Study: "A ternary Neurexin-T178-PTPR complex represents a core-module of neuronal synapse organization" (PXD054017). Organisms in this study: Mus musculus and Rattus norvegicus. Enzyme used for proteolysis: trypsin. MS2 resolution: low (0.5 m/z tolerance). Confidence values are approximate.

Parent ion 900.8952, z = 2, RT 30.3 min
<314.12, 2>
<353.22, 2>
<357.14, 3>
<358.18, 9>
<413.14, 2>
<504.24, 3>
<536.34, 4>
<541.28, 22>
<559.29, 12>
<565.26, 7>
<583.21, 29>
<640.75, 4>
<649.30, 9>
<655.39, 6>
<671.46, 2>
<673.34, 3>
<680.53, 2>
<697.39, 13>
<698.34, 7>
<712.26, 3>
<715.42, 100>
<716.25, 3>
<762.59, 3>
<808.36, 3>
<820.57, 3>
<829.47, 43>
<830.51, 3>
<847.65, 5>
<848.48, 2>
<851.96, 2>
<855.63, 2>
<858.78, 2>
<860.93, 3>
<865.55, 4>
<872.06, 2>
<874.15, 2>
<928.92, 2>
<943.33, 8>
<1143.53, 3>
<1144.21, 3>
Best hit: (fo)-DAC(cam)EPESGPDPSTVRR [0.40]
Measured neutral mass: 1799.776 Da
Annotated peaks: 314.12 is y2-NH3, 357.14 is b3-H2O, 504.24 is b4, 536.34 is y10^2, 583.21 is b5-H2O, 649.30 is y12^2, 697.39 is y6-H2O, 712.26 is b6-H2O, 715.42 is y6, 716.25 is y6 13C, 829.47 is y15^2, 874.15 is b8, 943.33 is a9